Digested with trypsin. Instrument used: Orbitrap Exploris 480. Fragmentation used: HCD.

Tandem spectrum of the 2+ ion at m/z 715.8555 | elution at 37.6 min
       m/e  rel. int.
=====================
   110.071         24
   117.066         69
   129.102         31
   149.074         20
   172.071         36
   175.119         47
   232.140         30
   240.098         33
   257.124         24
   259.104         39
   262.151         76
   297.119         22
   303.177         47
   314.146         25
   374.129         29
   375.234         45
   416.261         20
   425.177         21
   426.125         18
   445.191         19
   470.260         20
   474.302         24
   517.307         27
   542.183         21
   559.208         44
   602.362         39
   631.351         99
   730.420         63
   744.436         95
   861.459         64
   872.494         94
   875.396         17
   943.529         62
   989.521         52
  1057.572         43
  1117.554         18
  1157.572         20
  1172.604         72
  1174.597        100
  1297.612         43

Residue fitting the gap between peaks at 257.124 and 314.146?
The gap is 57.022, which matches glycine (G), residue mass 57.021.

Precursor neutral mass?
By the relation M = (m/z − 1.00728) × 2, M is 1429.696 Da.

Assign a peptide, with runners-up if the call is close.
QQGQQMQQVISR (prob. 90%)

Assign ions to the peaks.
175.119 y1, 240.098 b2-NH3, 257.124 b2, 262.151 y2, 297.119 b3-NH3, 314.146 b3, 375.234 y3, 425.177 b4-NH3, 474.302 y4, 602.362 y5, 730.420 y6, 861.459 y7, 989.521 y8, 1157.572 y10-NH3, 1174.597 y10